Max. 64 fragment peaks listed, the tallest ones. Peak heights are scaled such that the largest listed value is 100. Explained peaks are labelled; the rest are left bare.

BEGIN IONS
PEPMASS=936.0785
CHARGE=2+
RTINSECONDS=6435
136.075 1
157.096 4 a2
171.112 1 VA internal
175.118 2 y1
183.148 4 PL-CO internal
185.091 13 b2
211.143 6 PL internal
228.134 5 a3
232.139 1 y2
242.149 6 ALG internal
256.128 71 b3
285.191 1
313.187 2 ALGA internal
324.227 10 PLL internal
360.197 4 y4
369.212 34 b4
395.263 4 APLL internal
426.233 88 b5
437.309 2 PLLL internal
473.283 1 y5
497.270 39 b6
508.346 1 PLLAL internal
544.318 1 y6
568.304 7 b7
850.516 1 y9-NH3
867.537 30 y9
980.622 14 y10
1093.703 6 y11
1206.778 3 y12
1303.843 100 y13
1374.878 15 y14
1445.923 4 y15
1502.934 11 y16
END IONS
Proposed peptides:
  (fo)-GVALGAAPLLLPLLALGAGR (fairly high)
Chemical formula: C87H151N23O22 | Intensity explained: 99% | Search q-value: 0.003 | Residues whose order the peaks leave open: G1-V2, P12-L14, G17-A18

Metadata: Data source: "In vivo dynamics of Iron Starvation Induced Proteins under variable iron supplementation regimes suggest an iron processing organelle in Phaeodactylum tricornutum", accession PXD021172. Biological source: Phaeodactylum tricornutum. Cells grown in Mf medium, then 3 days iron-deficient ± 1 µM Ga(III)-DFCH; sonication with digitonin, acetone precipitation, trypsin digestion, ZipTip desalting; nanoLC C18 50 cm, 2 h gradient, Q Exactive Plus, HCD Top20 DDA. Experimental condition: material: cells. Digestion protease: trypsin. Instrument for these spectra: Q Exactive Plus.